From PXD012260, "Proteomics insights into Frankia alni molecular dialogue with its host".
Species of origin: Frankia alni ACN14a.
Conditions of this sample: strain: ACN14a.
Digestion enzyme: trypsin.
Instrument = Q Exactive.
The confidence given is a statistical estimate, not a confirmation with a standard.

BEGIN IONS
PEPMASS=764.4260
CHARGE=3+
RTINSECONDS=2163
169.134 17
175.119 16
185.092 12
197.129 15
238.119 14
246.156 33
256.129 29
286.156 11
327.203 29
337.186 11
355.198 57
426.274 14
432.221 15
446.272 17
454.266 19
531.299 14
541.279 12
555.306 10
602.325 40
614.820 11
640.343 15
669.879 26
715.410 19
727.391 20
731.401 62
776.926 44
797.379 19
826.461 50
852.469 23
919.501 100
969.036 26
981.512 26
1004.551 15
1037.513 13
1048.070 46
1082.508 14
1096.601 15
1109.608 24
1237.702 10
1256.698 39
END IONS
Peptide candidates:
  VPSAVWVVDTKKEHIAVGEAR, probability 0.90
Modified residues: none
Formula: C103H167N29O30
Source protein: Small ribosomal subunit protein uS2 (rpsB, Q0RDQ4)
Residues: 157-177
Precursor neutral mass: 2290.256 Da
Stretches of unproven order: A16-V17, G18-E19
Ions assigned: y(1) (175.119), y(2) (246.156), y(4) (432.221), y(6) (602.325), y(7) (715.410), y(8) (852.469), y(9) (981.512), y(10) (1109.608), y(10) 2+ (555.306), y(11) (1237.702), y(12) 2+ (669.879), y(13) 2+ (727.391), y(14) 2+ (776.926), y(15) 2+ (826.461), y(16) 2+ (919.501), y(17) 2+ (969.036), y(18) 2+ (1004.551), y(19) 2+ (1048.070), y(20) 2+ (1096.601), y(20) 3+ (731.401), b(2) (197.129), b(4) (355.198), b(5) (454.266), b(6) (640.343), b(4)-H2O (337.186), a(2) (169.134), a(4) (327.203), a(5) (426.274), internal-PS (185.092), internal-PSA-H2O (238.119), internal-PSA (256.129), internal-VW (286.156), internal-PSAVW (541.279)